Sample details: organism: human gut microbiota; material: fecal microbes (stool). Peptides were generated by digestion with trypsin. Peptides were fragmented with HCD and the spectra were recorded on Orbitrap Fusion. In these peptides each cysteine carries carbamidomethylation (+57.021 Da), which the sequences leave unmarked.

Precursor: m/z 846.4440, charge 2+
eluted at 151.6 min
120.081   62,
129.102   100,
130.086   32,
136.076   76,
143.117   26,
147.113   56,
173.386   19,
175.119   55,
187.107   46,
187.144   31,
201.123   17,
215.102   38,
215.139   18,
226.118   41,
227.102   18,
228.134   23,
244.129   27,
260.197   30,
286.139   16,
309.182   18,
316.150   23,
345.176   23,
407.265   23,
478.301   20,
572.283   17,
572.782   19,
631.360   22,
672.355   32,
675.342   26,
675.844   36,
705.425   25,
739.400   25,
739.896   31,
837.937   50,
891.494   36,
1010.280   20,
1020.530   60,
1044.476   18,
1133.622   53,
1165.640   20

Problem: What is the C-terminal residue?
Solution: That is lysine (K).

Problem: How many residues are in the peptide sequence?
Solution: The peptide has 16 residues.

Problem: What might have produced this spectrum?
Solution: DVTDKLEADGVAAFIK 99%

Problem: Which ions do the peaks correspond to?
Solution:
mz,ion
120.081,F immonium
129.102,y1-H2O
130.086,y1-NH3
147.113,y1
187.107,a2
201.123,internal VT
215.102,b2
228.134,internal GVA
244.129,internal DK
260.197,y2
316.150,b3
345.176,internal TDK
407.265,y3
478.301,y4
572.283,b11 2+
572.782,b11 2+ isotope
631.360,y12 2+
672.355,b6
705.425,y7
739.400,y14 2+
739.896,y14 2+ isotope
837.937,precursor-NH3 2+
891.494,y9
1020.530,y10
1044.476,b10
1133.622,y11

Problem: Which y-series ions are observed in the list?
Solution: y1, y2, y3, y4, y7, y9, y10, y11, y12 and y14.

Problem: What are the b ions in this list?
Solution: b2, b3, b6, b10 and b11.

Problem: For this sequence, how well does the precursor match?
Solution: A theoretical m/z of 846.4462 puts the error at -2.6 ppm.

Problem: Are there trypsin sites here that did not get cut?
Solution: Missed cleavages: 1; C-terminal to K5.